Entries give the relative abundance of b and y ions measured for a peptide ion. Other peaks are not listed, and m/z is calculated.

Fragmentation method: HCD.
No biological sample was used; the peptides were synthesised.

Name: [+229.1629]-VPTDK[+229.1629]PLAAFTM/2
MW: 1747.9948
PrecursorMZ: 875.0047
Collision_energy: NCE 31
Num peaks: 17
251.106 5 y2
329.239 100 b1
398.174 1 y3
426.291 1 b2
527.339 2 b3
548.842 2 b6++
605.384 17 b7++
640.903 35 b8++
642.366 35 b4
676.421 47 b9++
710.889 7 y11++
749.955 49 b10++
800.479 31 b11++
999.624 3 b5
1107.643 17 y8
1209.761 1 b7
1420.771 24 y11

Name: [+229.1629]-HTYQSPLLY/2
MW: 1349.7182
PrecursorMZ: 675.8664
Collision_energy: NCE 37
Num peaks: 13
182.081 40 y1
295.165 21 y2
367.229 49 b1
380.203 30 b4++
423.719 48 b5++
468.277 66 b2
472.245 28 b6++
528.787 9 b7++
631.340 85 b3
759.399 87 b4
846.431 100 b5
943.484 10 b6
1056.568 27 b7

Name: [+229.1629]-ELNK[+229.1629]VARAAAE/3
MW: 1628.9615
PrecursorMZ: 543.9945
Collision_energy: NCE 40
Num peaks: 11
148.060 44 y1
219.098 33 y2
359.213 33 b1
472.297 100 b2
521.837 78 b5++
522.822 22 y8++
557.355 44 b6++
579.843 22 y9++
588.310 11 y6
636.385 44 y10++
687.378 11 y7

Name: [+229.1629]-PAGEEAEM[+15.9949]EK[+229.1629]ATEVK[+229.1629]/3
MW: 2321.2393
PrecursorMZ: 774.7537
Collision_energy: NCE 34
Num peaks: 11
376.276 100 y1
398.260 50 b2
475.344 75 y2
567.368 75 y6++
584.324 50 b4
604.387 25 y3
631.890 25 y7++
705.434 50 y4
713.367 50 b5
776.472 50 y5
913.446 25 b7

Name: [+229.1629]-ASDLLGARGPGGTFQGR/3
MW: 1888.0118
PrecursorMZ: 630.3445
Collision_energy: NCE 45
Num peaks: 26
175.119 30 y1
232.140 8 y2
301.207 12 b1
360.199 5 y3
388.239 6 b2
410.209 3 y8++
503.266 100 b3
535.811 1 b9++
580.800 1 y12++
608.315 3 y5
612.849 2 b11++
616.350 48 b4
637.342 3 y13++
641.359 5 b12++
665.337 7 y6
691.883 5 b13++
693.884 10 y14++
722.358 18 y7
729.434 13 b5
765.417 1 b14++
786.456 18 b6
794.913 1 y16++
819.411 16 y8
857.493 6 b7
876.432 25 y9
1103.570 2 y11

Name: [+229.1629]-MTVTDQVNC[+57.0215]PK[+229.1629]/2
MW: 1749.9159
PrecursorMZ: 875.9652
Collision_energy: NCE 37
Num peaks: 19
361.211 43 b1
376.276 30 y1
462.258 46 b2
473.328 100 y2
561.327 30 b3
633.359 28 y3
662.374 12 b4
747.402 32 y4
777.401 65 b5
846.471 12 y5
905.460 34 b6
974.529 17 y6
1004.528 16 b7
1089.556 5 y7
1118.571 13 b8
1190.604 10 y8
1278.602 5 b9
1289.672 4 y9
1390.720 7 y10

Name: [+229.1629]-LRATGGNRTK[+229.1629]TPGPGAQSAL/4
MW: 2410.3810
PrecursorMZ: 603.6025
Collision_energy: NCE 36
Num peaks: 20
132.102 48 y1
203.139 34 y2
250.181 8 b2++
290.171 5 y3
343.254 1 b1
352.547 3 b8+++
393.245 1 b6++
505.316 1 b10+++
528.317 1 b8++
538.998 8 b11+++
590.356 12 b13+++
641.714 29 b15+++
643.341 1 y7
665.393 58 b16+++
708.080 100 b17+++
737.090 70 b18+++
760.769 26 b19+++
797.415 3 y9
962.068 3 b15++
997.587 5 b16++

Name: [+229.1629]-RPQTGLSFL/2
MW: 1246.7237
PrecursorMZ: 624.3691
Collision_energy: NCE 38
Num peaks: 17
132.102 15 y1
279.170 44 y2
356.719 5 b4++
366.202 4 y3
385.230 28 b5++
386.271 26 b1
441.772 40 b6++
483.324 3 b2
485.288 100 b7++
558.822 30 b8++
611.383 3 b3
712.430 1 b4
769.452 11 b5
862.467 4 y8
882.536 12 b6
969.568 24 b7
1116.636 3 b8

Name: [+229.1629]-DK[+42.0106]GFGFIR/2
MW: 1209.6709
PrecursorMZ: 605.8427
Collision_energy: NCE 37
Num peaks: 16
175.119 100 y1
288.203 5 y2
345.197 40 b1
360.200 4 b4++
388.711 5 b5++
435.271 3 y3
492.293 6 y4
515.303 12 b2
572.324 21 b3
639.361 3 y5
696.383 9 y6
719.393 12 b4
776.414 33 b5
866.488 20 y7
923.482 17 b6
1036.567 6 b7

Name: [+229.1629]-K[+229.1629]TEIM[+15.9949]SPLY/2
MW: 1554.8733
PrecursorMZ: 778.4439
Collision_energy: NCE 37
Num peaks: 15
182.081 9 y1
295.165 30 y2
392.218 40 y3
465.805 100 b4++
479.250 10 y4
539.323 89 b5++
582.839 71 b6++
587.428 40 b1
631.365 16 b7++
687.907 17 b8++
688.476 13 b2
817.518 94 b3
930.602 69 b4
1077.638 20 b5
1164.670 14 b6

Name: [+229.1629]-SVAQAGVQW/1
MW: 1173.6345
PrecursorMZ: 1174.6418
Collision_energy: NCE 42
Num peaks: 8
205.097 2 y1
317.202 100 b1
416.271 84 b2
487.308 81 b3
615.366 74 b4
686.403 29 b5
743.425 34 b6
842.493 3 b7

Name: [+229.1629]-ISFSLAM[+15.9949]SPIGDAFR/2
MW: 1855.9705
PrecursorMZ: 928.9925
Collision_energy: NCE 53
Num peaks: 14
175.119 100 y1
322.187 14 y2
343.254 70 b1
393.224 94 y3
430.286 63 b2
508.251 4 y4
565.273 4 y5
577.355 26 b3
664.387 46 b4
678.357 1 y6
775.410 15 y7
777.471 14 b5
848.508 8 b6
862.442 3 y8

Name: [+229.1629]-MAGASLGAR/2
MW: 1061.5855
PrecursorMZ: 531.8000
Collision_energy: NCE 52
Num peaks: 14
175.119 100 y1
246.156 7 y2
303.178 8 y3
361.211 35 b1
416.262 7 y4
432.248 20 b2
489.269 48 b3
503.294 5 y5
560.306 51 b4
631.352 4 y7
647.338 33 b5
702.389 8 y8
760.422 2 b6
817.444 2 b7

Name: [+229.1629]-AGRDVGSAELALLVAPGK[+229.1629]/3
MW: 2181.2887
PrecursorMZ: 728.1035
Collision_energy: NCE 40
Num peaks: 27
265.679 14 y3++
301.207 2 b1
315.182 5 b4++
376.276 25 y1
433.297 23 y2
436.743 2 b7++
472.262 5 b8++
514.330 1 b3
530.350 79 y3
536.783 53 b9++
593.325 53 b10++
601.387 36 y4
628.843 100 b11++
629.357 49 b4
685.385 38 b12++
700.456 14 y5
727.943 3 y13++
728.425 9 b5
741.927 8 b13++
813.540 5 y6
1072.558 15 b9
1185.642 4 b10
1256.680 15 b11
1369.764 6 b12
1454.878 3 y13
1482.848 1 b13
1807.027 1 b17